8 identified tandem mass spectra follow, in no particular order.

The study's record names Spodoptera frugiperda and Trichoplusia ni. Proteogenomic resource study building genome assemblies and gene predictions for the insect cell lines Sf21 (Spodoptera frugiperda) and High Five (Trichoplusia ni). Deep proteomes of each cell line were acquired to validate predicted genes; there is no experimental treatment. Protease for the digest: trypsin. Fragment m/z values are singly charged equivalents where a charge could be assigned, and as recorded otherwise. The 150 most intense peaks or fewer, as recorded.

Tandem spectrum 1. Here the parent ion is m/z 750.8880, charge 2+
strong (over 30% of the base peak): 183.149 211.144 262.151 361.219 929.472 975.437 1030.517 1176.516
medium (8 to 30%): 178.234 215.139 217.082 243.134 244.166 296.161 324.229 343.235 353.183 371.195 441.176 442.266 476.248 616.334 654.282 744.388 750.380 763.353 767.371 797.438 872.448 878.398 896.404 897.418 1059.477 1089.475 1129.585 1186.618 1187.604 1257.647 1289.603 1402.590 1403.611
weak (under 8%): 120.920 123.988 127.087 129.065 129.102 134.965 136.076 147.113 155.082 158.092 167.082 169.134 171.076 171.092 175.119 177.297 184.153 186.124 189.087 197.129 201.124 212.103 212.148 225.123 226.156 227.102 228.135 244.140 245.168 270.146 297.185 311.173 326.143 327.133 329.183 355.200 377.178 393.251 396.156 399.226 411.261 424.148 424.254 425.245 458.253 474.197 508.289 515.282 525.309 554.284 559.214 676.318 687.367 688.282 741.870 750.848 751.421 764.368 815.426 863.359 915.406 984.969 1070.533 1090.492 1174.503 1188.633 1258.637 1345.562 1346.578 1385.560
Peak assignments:
y(1)-H2O 129.102
y(1) 147.113
a(2) 215.139
b(2)-H2O 225.123
int AGV 228.135
b(2) 243.134
b(2) iso1 244.140
b(3)-H2O 296.161
int AGVT 329.183
y(3) 343.235
b(4)-H2O 353.183
b(4) 371.195
y(5) 515.282
y(6) 616.334
y(7) 687.367
p-NH3++ 741.870
y(8) 744.388
y(9) 815.426
y(10) 872.448
y(11) 929.472
y(12) 1030.517
y(13) 1129.585
y(14) 1186.618
y(15) 1257.647
First choice: ELAGVTGGAGATGDPVK selected as M+1 (very likely, 95%)
Cleavages seen: 13 of 16 | Observed mass: 1499.761 Da (M+1 peak)

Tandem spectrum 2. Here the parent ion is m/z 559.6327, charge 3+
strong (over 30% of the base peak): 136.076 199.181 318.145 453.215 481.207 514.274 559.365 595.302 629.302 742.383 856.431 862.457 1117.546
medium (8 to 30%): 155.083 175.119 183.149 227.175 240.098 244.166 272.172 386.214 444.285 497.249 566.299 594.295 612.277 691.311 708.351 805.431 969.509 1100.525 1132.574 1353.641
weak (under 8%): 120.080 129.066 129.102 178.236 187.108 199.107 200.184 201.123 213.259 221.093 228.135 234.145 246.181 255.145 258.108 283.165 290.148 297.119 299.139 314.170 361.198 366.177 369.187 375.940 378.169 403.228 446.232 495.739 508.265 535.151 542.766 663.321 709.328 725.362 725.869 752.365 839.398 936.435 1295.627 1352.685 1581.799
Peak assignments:
Imm-Y 136.076
int PG 155.083
y(1) 175.119
a(2) 199.181
a(2) iso1 200.184
int GY 221.093
b(2) 227.175
int LN 228.135
y(2)-NH3 255.145
y(2) 272.172
int PGY 318.145
y(3)-NH3 369.187
y(3) 386.214
int PGYY 481.207
y(4)-NH3 497.249
y(4) 514.274
int PGYYL 594.295
int PGYYL iso1 595.302
y(5)-NH3 612.277
y(5) 629.302
y(12)++ 725.362
y(12)++ iso1 725.869
y(6) 742.383
y(7)-NH3 839.398
y(7) 856.431
y(8) 969.509
y(9) 1132.574
y(10) 1295.627
First choice: LLPGYYLNLDQNPR selected as M+1 (near certain, 99%)
Cleavages seen: 11 of 13 | Observed mass: 1675.876 Da (M+1 peak)

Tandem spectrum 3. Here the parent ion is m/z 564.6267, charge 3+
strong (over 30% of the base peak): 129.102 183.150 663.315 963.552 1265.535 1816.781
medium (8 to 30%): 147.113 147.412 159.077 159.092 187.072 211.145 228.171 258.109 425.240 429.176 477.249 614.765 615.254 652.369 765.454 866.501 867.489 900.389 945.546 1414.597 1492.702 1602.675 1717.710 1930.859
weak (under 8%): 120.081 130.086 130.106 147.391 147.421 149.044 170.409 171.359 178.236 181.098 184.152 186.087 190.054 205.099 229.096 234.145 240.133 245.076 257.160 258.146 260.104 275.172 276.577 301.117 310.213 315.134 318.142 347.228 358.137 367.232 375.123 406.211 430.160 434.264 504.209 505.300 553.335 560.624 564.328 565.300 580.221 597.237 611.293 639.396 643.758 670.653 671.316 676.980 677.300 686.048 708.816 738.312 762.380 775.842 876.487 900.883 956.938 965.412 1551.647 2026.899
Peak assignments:
Imm-F 120.081
y(1)-H2O 129.102
y(1)-NH3 130.086
y(1)-H2O iso1 130.106
y(1) 147.113
a(2) 159.077
b(2) 187.072
y(2) 234.145
b(3) 258.109
int DGQ 301.117
b(4) 315.134
y(3) 347.228
int GDGQ 358.137
y(8)-NH3++ 425.240
b(5) 430.160
y(4) 434.264
y(5) 505.300
y(6) 652.369
y(7) 765.454
y(8) 866.501
y(9)-H2O 945.546
y(9) 963.552
First choice: DAAGDGQIPTLFASISK selected as M+1 (near certain, 99%)
Cleavages seen: 13 of 16 | Observed mass: 1690.858 Da (M+1 peak)

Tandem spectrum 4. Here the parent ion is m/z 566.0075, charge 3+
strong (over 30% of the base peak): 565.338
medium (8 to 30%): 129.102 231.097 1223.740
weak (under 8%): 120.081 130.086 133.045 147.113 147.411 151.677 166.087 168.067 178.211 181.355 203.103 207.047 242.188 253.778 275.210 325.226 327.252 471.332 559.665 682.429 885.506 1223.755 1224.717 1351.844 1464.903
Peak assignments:
y(1)-H2O 129.102
y(1)-NH3 130.086
y(1) 147.113
a(2) 203.103
b(2) 231.097
int IK 242.188
y(2) 275.210
int PVK 325.226
y(4) 471.332
p-H2O+++ 559.665
b(6) 682.429
y(8) 885.506
y(11) 1223.740
y(12) 1351.844
y(13) 1464.903
First choice: TEIKPLKADEVPVKK selected as M+1 (near certain, 99%)
Cleavages seen: 8 of 14 | Observed mass: 1695.001 Da (M+1 peak)

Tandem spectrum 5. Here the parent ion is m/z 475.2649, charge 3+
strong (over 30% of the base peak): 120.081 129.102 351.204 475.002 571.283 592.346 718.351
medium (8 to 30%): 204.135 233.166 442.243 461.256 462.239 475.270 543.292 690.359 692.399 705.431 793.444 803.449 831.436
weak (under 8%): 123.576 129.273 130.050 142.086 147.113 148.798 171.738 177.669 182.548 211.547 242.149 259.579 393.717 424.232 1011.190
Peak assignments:
Imm-F 120.081
y(1)-H2O 129.102
y(1) 147.113
y(2) 204.135
int LQ 242.149
y(3) 351.204
b(4)-H2O 424.232
b(4) 442.243
y(4)-NH3 462.239
a(5) 543.292
b(5) 571.283
y(5) 592.346
a(6) 690.359
y(6) 705.431
b(6) 718.351
b(7) 831.436
First choice: RSPTEFLLQFGK selected as M+1 (near certain, 99%)
Cleavages seen: 7 of 11 | Observed mass: 1422.773 Da (M+1 peak)

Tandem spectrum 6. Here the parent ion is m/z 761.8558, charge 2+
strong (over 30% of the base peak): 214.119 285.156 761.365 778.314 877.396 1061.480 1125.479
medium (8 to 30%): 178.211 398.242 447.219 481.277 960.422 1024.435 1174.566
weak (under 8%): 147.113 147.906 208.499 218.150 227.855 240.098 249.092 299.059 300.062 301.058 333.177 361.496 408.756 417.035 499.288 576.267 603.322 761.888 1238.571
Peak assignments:
y(1) 147.113
b(2) 214.119
y(2) 218.150
int TM(+15.99) 249.092
b(3) 285.156
y(3) 333.177
b(4) 398.242
y(4) 447.219
b(5)-H2O 481.277
b(5) 499.288
y(5) 576.267
y(7) 778.314
y(8) 877.396
y(9) 1024.435
y(10)-CH4SO 1061.480
y(10) 1125.479
y(11)-CH4SO 1174.566
y(11) 1238.571
First choice: (+43.01)-GLAITM(+15.99)VSDENDAK (very likely, 90%)
Cleavages seen: 11 of 13 | Observed mass: 1521.697 Da

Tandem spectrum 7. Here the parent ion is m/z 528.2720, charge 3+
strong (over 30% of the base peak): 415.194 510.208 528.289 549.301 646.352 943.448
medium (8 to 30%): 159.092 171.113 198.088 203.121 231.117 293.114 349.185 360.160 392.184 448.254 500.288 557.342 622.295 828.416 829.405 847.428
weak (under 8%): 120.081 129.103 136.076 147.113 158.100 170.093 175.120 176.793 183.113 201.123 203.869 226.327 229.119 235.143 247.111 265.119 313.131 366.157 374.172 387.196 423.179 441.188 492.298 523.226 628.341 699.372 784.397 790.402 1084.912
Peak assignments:
Imm-Y 136.076
int LG 171.113
y(1) 175.120
int TV-H2O 183.113
int TV 201.123
a(2) 203.121
int VE 229.119
b(2) 231.117
int EY-CO 265.119
int EY 293.114
y(3) 349.185
b(3) 360.160
int VEY-H2O 374.172
y(8)-NH3++ 387.196
int VEY 392.184
y(4) 448.254
b(4) 523.226
y(5) 549.301
b(5) 622.295
y(6)-H2O 628.341
y(6) 646.352
y(8) 790.402
y(9) 847.428
First choice: MVEYVLGGSPTVSSR selected as M+1 (near certain, 99%)
Cleavages seen: 11 of 14 | Observed mass: 1581.794 Da (M+1 peak)

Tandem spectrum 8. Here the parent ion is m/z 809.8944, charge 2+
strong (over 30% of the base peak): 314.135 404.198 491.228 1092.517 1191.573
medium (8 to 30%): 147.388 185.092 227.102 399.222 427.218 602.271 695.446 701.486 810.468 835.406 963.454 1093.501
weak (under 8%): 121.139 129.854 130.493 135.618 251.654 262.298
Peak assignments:
b(2) 185.092
int PE 227.102
b(3) 314.135
a(4) 399.222
y(3) 404.198
b(4) 427.218
y(4) 491.228
y(8) 835.406
y(9) 963.454
y(10) 1092.517
y(11) 1191.573
First choice: SPEIVEQSSAVSPC(+57.02)K selected as M+1 (near certain, 99%)
Cleavages seen: 8 of 14 | Observed mass: 1617.774 Da (M+1 peak)